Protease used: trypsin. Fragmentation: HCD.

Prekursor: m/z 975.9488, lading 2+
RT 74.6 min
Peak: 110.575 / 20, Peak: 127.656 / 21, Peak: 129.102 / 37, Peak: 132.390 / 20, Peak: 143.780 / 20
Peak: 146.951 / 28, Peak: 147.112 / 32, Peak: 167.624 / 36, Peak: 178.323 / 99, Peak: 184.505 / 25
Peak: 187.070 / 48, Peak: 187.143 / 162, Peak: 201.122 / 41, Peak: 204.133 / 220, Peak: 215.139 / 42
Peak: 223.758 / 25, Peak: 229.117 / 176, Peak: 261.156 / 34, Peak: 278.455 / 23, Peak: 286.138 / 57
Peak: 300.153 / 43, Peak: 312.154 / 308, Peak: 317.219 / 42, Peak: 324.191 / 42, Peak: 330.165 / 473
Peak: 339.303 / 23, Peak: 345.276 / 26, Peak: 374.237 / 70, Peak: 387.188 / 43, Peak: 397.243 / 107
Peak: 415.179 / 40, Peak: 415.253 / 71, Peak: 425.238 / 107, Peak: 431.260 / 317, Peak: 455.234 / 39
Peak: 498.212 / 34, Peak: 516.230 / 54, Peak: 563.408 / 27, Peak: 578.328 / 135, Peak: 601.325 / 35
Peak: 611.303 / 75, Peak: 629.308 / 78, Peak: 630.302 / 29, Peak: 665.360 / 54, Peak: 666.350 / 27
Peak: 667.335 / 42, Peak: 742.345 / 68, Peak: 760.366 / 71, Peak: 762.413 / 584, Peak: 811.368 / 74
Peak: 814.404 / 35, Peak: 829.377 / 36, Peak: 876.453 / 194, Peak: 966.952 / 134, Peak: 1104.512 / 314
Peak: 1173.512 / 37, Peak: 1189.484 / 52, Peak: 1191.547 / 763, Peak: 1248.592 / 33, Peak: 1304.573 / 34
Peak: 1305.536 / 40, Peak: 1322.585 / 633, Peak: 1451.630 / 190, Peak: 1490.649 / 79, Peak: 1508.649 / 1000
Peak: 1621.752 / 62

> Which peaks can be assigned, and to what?
147.112	y(1)
204.133	y(2)
317.219	y(3)
374.237	y(4)
431.260	y(5)
578.328	y(6)
665.360	y(7)
762.413	y(8)
876.453	y(9)
1104.512	y(10)
1191.547	y(11)
1322.585	y(12)
1451.630	y(13)
1508.649	y(14)
1621.752	y(15)
811.368	y(15)²⁺
229.117	b(2)
330.165	b(3)
629.308	b(6)
1189.484	b(10)
129.102	y(1)-H2O
1304.573	y(12)-H2O
1490.649	y(14)-H2O
312.154	b(3)-H2O
425.238	b(4)-H2O
611.303	b(6)-H2O
742.345	b(7)-H2O
829.377	b(8)-H2O
201.122	a(2)
966.952	prec-H2O²⁺
187.070	int GE
187.143	int TI-CO
215.139	int TI
300.153	int IGE
387.188	int DTIG

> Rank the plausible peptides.
LDTIGEMSC(nem)NPSFGGIGK (99%)

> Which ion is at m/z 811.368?
The annotation at m/z 811.368 is y(15)²⁺, which stands for the last 15 residues (IGEMSCNPSFGGIGK), charge 2+.

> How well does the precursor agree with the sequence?
The theoretical value, m/z 975.9504, yields a relative error of -1.7 ppm.

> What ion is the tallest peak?
m/z 1508.649 is labelled y(14), which refers to the last 14 residues (GEMSCNPSFGGIGK), charge 1+.

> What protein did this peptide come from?
RHTO0S01e13168g1_1 (RHTO0S_01e13168g, A0A061AFZ5, Rhodotorula toruloides), residues 87 to 104; the same sequence is also encoded elsewhere (other genes: 2).